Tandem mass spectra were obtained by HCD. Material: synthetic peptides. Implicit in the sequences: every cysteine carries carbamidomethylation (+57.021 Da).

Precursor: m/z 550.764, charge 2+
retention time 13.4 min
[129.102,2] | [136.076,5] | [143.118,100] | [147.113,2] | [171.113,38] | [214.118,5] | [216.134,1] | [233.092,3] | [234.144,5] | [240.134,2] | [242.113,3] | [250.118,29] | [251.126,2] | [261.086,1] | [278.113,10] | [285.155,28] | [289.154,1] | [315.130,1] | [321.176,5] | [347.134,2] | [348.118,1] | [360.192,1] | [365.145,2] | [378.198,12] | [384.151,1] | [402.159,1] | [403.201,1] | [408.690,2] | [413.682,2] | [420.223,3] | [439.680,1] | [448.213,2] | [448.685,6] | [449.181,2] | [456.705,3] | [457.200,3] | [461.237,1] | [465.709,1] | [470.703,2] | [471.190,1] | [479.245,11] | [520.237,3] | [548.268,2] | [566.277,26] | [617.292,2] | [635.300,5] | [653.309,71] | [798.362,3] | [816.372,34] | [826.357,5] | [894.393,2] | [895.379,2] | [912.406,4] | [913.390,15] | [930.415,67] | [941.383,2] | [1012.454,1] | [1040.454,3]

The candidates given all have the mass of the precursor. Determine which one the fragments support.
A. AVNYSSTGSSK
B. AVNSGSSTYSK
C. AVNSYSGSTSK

A, peptide AVNYSSTGSSK. In terms of matched b and y ions, the counts are 13 for A, 8 for B and 10 for C.

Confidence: 0.99
Interpreted peaks:
m/z 143.118: a2
m/z 653.309: y7
m/z 930.415: y9
m/z 171.113: b2
m/z 816.372: y8
m/z 250.118: NY-CO internal
m/z 285.155: b3
m/z 566.277: y6
m/z 913.390: y9-NH3
m/z 378.198: y4
m/z 479.245: y5
m/z 278.113: NY internal
m/z 321.176: y3
m/z 214.118: VN internal
m/z 234.144: y2
m/z 635.300: y7-H2O
m/z 136.076: imm(Y)
m/z 912.406: y9-H2O
m/z 457.200: y9-NH3 2+
m/z 456.705: y9-H2O 2+
m/z 798.362: y8-H2O
m/z 365.145: NYS internal
m/z 548.268: y6-H2O
m/z 408.690: y8 2+
m/z 147.113: y1
m/z 129.102: y1-H2O
m/z 347.134: NYS-H2O internal
m/z 461.237: y5-H2O
m/z 465.709: y9 2+
m/z 216.134: y2-H2O
m/z 1012.454: y10-NH3